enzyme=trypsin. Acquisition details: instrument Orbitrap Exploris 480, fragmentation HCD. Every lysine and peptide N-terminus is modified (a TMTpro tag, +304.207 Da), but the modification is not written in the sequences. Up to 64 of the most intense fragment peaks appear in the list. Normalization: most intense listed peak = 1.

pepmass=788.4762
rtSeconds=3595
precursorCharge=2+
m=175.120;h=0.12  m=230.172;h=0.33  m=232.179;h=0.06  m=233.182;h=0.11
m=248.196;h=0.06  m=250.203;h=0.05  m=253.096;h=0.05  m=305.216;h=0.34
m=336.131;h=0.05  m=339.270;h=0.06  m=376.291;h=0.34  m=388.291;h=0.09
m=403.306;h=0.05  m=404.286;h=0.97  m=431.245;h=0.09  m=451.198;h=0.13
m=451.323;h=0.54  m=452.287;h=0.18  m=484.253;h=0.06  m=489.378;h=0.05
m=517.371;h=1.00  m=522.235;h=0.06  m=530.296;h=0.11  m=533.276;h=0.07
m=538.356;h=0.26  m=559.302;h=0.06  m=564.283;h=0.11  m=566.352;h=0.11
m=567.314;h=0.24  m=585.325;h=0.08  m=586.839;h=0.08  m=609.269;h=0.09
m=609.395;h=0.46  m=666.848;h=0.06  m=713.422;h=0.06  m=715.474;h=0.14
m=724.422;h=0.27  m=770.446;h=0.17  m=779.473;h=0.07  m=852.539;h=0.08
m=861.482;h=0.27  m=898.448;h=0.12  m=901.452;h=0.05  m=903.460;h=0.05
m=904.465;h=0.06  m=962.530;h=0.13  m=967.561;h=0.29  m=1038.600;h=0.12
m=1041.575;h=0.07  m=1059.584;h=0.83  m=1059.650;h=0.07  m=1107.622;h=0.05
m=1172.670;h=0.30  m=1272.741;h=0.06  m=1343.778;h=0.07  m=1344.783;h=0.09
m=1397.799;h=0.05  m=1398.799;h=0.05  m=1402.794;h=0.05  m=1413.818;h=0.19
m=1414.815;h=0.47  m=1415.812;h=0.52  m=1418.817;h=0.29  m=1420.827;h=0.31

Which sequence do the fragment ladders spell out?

Since the precursor at m/z 788.4762 has charge 2+, its neutral mass is 1574.938 Da.

With water plus a proton (19.018) as the starting point, the y ladder from the C-terminus reads:
y1 451.323: +432.305 = K(+304.21)
y2 538.356: +87.033 = S
y3 609.395: +71.039 = A
y4 724.422: +115.027 = D
y5 861.482: +137.060 = H
y6 962.530: +101.048 = T
y7 1059.584: +97.054 = P
y8 1172.670: +113.086 = L/I
Between the last y ion and the whole peptide (MH+): 403.28 = V with the terminal +304.21

b ions, from the N-terminus, starting at a proton (1.007):
b1 404.286: +403.279 = V with the terminal +304.21
b2 517.371: +113.085 = L/I
b4 715.474: +198.103 = possibly P + T (order not shown)
b5 852.539: +137.065 = H
b6 967.561: +115.022 = D
b7 1038.600: +71.039 = A
Subtracting water and the last b ion from MH+: 519.33 = possibly K(+304.21) + S (order not shown)

Assigned peptide VLPTHDASK, theoretical mass 1574.928 Da. The masses do not tell L from I, so that choice is not read from the ladders.

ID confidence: 99%
What each peak is: 253.10 internal HD; 305.22 cleaved tag; 376.29 a1; 404.29 b1; 431.25 y5++; 451.20 internal PTHD; 451.32 y1; 489.38 a2; 517.37 b2; 522.24 internal PTHDA; 530.30 y7++; 538.36 y2; 586.84 y8++; 609.27 internal PTHDAS; 609.40 y3; 715.47 b4; 724.42 y4; 779.47 precursor-H2O++; 852.54 b5; 861.48 y5; 962.53 y6; 967.56 b6; 1038.60 b7; 1041.58 y7-H2O; 1059.58 y7; 1107.62 b8-H2O; 1172.67 y8